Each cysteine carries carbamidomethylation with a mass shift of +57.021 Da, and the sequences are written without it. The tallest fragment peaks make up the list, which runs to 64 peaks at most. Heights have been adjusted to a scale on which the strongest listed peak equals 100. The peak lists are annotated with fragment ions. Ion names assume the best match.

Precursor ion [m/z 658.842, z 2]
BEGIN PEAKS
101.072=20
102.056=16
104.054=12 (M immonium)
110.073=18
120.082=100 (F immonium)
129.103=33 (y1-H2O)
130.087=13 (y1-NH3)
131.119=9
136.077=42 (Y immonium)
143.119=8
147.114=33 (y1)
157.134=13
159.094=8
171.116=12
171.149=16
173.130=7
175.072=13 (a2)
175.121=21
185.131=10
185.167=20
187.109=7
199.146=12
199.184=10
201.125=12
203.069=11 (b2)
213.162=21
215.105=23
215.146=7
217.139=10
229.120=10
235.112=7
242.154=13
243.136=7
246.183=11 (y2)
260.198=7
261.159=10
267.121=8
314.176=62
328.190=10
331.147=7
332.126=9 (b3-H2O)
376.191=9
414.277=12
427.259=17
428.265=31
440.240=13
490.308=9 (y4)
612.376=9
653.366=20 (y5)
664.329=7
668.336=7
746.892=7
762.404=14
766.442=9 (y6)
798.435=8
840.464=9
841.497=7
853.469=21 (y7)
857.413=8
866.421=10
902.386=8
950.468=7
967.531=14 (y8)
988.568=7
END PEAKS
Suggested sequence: DSFNSLYMLVK - 0.99
Mods: none; Elemental formula: C60H93N13O18S; Matched intensity: 36%; Protein: Exocyst complex component 1 (EXOC1, Q9NV70); Location: 605-615; Taxon: Homo sapiens; Peptide ends: one end was not made by the enzyme; Order not fixed by the main ion series: D1-S2, M8-L9

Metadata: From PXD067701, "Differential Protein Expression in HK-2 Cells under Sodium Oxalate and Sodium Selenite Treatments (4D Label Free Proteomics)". The sample is from Homo sapiens. Recorded for this sample: strain: HK-2; material: cells. The protease used was trypsin. Fragment spectra were generated by HCD and measured on Q Exactive.